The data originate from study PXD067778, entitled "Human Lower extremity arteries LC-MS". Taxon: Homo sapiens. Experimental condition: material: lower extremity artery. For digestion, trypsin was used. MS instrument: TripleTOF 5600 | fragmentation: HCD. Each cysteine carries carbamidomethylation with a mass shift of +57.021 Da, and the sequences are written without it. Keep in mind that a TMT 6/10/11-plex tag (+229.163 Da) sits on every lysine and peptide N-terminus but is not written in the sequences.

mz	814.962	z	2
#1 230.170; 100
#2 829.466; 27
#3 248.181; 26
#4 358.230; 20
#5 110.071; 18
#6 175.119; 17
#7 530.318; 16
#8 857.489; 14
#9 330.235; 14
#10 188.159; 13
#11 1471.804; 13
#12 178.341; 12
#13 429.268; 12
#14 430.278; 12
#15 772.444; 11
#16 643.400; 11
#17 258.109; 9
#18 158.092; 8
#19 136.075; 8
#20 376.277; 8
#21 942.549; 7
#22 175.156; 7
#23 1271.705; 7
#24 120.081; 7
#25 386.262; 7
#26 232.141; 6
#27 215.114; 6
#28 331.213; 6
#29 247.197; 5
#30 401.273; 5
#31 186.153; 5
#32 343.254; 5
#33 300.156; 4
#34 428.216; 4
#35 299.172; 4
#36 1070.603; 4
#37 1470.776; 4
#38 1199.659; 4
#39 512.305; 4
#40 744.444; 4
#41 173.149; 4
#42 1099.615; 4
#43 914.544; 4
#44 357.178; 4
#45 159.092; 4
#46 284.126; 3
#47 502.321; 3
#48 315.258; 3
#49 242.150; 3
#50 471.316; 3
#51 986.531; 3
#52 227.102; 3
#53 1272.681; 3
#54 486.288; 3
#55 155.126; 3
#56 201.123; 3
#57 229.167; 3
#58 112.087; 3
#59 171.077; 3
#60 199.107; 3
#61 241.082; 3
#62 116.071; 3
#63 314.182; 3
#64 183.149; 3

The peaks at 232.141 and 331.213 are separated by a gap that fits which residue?
Gap: 99.072 | Match: valine (V) | Residue mass: 99.068

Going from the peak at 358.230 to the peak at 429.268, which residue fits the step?
Between the peaks lies a gap of 71.038, matching alanine (A), for which the residue mass is 71.037.

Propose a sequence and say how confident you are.
QATLEGLQEVVGR, 0.99

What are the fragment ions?
175.119 (y1) | 232.141 (y2) | 331.213 (y3) | 430.278 (y4) | 857.489 (y8) | 986.531 (y9) | 1099.615 (y10) | 1271.705 (y12) | 358.230 (b1) | 429.268 (b2) | 530.318 (b3) | 643.400 (b4) | 772.444 (b5) | 829.466 (b6) | 942.549 (b7) | 1070.603 (b8) | 1199.659 (b9) | 158.092 (y1-NH3) | 215.114 (y2-NH3) | 314.182 (y3-NH3) | 512.305 (b3-H2O) | 330.235 (a1) | 401.273 (a2) | 502.321 (a3) | 744.444 (a5) | 242.150 (int LQ) | 258.109 (int QE) | 299.172 (int GLQ) | 300.156 (int LEG) | 357.178 (int QEV) | 428.216 (int EGLQ) | 112.087 (imm. R-NH3) | 230.170 (whole tag)

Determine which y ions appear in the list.
y1, y2, y3, y4, y8, y9, y10 and y12.